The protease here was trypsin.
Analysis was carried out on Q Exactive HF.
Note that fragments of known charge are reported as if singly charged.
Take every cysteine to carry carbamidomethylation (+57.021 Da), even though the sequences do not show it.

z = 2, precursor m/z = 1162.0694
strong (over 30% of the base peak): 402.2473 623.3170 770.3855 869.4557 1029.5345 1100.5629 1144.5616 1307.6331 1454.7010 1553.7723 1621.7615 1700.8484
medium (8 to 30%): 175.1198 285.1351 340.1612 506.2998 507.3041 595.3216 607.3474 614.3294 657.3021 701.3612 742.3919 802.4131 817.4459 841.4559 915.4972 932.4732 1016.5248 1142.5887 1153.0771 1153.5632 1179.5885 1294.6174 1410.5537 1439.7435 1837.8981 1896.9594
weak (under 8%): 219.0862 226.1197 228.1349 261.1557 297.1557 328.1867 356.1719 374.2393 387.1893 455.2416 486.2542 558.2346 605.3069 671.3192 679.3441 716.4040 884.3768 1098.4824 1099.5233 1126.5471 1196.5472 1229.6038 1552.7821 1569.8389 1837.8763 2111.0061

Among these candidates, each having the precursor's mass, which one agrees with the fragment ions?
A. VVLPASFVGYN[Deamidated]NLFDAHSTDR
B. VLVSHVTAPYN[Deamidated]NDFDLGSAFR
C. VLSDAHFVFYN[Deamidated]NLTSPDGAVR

VLSDAHFVFYN[Deamidated]NLTSPDGAVR, labeled C.

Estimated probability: 0.99
Peak assignments: 175.12 is y1; 228.13 is internal NL; 285.14 is internal HF; 356.17 is internal AHF; 387.19 is internal LSDA; 402.25 is y4; 455.24 is internal AHFV; 486.25 is b5; 595.32 is a6; 605.31 is b6-H2O; 614.33 is y6; 623.32 is b6; 701.36 is y7; 742.39 is a7; 770.39 is b7; 802.41 is y8; 841.46 is a8; 869.46 is b8; 915.50 is y9; 1016.52 is b9; 1029.53 is y10; 1126.55 is y11-H2O; 1144.56 is y11; 1153.08 is p-H2O 2+; 1153.56 is p-NH3 2+; 1179.59 is b10; 1294.62 is b11; 1307.63 is y12; 1454.70 is y13; 1553.77 is y14; 1700.85 is y15; 1837.88 is y16; 2111.01 is y19